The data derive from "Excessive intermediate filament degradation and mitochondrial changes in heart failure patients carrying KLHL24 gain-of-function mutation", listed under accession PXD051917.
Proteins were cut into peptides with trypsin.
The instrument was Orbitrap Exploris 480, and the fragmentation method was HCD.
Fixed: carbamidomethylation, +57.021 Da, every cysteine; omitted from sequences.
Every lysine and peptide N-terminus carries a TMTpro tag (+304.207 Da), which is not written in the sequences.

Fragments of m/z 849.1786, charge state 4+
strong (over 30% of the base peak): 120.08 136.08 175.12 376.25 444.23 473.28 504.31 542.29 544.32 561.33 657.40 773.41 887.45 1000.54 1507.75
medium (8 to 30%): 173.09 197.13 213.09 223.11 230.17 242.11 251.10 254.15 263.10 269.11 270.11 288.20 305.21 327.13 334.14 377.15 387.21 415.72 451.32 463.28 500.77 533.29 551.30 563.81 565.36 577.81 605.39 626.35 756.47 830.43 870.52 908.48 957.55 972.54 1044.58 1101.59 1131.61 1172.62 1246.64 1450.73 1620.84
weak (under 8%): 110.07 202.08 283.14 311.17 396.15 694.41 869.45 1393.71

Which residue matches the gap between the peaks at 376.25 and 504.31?
Here the gap is 128.06, a match for glutamine (Q) with its residue mass of 128.06.

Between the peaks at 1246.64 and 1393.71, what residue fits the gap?
They sit 147.07 apart, and that matches phenylalanine (F) (residue mass 147.07).

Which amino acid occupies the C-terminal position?
R, arginine.

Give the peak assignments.
175.12 = y1+, 288.20 = y2+, 473.28 = y4+, 544.32 = y5+, 657.40 = y6+, 756.47 = y7+, 870.52 = y8+, 957.55 = y9+, 1044.58 = y10+, 1131.61 = y11+, 1246.64 = y12+, 1393.71 = y13+, 1450.73 = y14+, 1507.75 = y15+, 1620.84 = y16+, 376.25 = b1+, 504.31 = b2+, 561.33 = b3+, 773.41 = b5+, 830.43 = b6+, 887.45 = b7+, 1000.54 = b8+, 1101.59 = b9+, 1172.62 = b10+, 869.45 = b7-H2O+, 972.54 = a8+, 173.09 = internal-TA, 202.08 = internal-SN, 213.09 = internal-PD, 223.11 = internal-YS-CO, 251.10 = internal-YS, 263.10 = internal-FD, 270.11 = internal-GPD, 283.14 = internal-QGP, 327.13 = internal-GPDG, 377.15 = internal-GGFD, 120.08 = Imm-F, 136.08 = Imm-Y, 305.21 = cleaved tag

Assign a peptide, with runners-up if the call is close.
1) AQGPDGGLTASTYSYLGGFDSSSNVLAGQLR - 99%

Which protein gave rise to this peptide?
Nicotinate phosphoribosyltransferase (NAPRT, Q6XQN6), residues 173 to 203.

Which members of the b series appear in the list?
b1, b2, b3, b5, b6, b7, b8, b9 and b10.

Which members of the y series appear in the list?
y1, y2, y4, y5, y6, y7, y8, y9, y10, y11, y12, y13, y14, y15 and y16.